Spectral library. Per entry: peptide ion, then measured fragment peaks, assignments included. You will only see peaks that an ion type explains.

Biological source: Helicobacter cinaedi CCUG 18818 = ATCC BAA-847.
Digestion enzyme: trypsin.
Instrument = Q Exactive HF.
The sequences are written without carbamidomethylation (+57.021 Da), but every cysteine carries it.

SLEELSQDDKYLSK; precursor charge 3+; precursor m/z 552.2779
-----
* 173.128 / 100% = a2
* 201.123 / 21% = b2
* 215.139 / 18% = internal-LE-CO
* 234.145 / 17% = y2
* 259.092 / 14% = internal-EE
* 1083.531 / 14% = y9
* 129.102 / 13% = y1-H2O
* 147.113 / 11% = y1
* 868.441 / 11% = y7
* 542.270 / 10% = y9++
* 243.134 / 10% = internal-LE
* 231.097 / 9% = internal-EE-CO
* 241.082 / 8% = internal-EE-H2O
* 136.076 / 8% = Imm-Y
* 598.809 / 7% = y10++
* 130.086 / 7% = y1-NH3
* 216.140 / 6% = internal-LE-CO 13C
* 347.227 / 5% = y3
* 728.355 / 5% = y12++ 13C
* 638.392 / 5% = y5
* 718.852 / 4% = y12-H2O++
* 490.238 / 4% = y8-NH3++
* 996.496 / 4% = y8
* 727.853 / 4% = y12++
* 216.098 / 4% = internal-SQ
* 101.071 / 4% = Imm-Q
* 654.326 / 4% = y11-H2O++
* 753.414 / 4% = y6
* 1196.609 / 3% = y10
* 510.294 / 3% = y4
* 979.473 / 3% = y8-NH3
* 102.055 / 3% = Imm-E
* 312.155 / 3% = b3-H2O
* 441.198 / 3% = b4-H2O
-----
ID confidence: very strong, 99%

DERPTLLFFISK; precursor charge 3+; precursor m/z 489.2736
-----
* 712.361 / 100% = b6
* 120.081 / 95% = Imm-F
* 234.145 / 92% = y2
* 684.367 / 68% = a6
* 641.362 / 63% = y5
* 599.279 / 60% = b5
* 494.297 / 43% = y4
* 347.228 / 42% = y3
* 267.150 / 33% = internal-FF-CO
* 295.144 / 33% = internal-FF
* 233.164 / 30% = internal-LF-CO
* 581.271 / 29% = b5-H2O
* 825.448 / 28% = b7
* 129.102 / 28% = y1-H2O
* 401.178 / 24% = b3
* 754.449 / 23% = y6
* 408.228 / 22% = internal-LFF
* 797.448 / 20% = a7
* 261.160 / 20% = internal-LF
* 216.135 / 19% = y2-H2O
* 147.113 / 18% = y1
* 571.282 / 18% = a5
* 199.181 / 11% = internal-LL-CO
* 130.087 / 8% = y1-NH3
* 201.123 / 8% = internal-IS
* 484.253 / 7% = internal-ERPT
* 694.354 / 6% = b6-H2O
* 972.509 / 5% = b8
* 245.080 / 5% = b2
* 695.345 / 5% = b6-NH3
* 227.175 / 5% = internal-LL
* 102.055 / 2% = Imm-E
-----
ID confidence: very strong, 99%

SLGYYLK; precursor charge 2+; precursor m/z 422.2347
-----
* 173.128 / 100% = a2
* 136.076 / 40% = Imm-Y
* 643.345 / 35% = y5
* 384.155 / 27% = internal-GYY
* 260.197 / 16% = y2
* 147.113 / 12% = y1
* 129.102 / 9% = y1-H2O
* 201.124 / 8% = b2
* 221.092 / 8% = internal-GY
* 193.097 / 7% = internal-GY-CO
* 130.086 / 6% = y1-NH3
* 242.186 / 3% = y2-H2O
* 586.322 / 3% = y4
* 497.238 / 2% = internal-LGYY
* 756.429 / 2% = y6
* 171.113 / 2% = internal-LG
* 299.139 / 1% = internal-YY-CO
* 334.176 / 1% = internal-LGY
* 327.135 / 1% = internal-YY
* 258.147 / 1% = b3
-----
ID confidence: very strong, 99%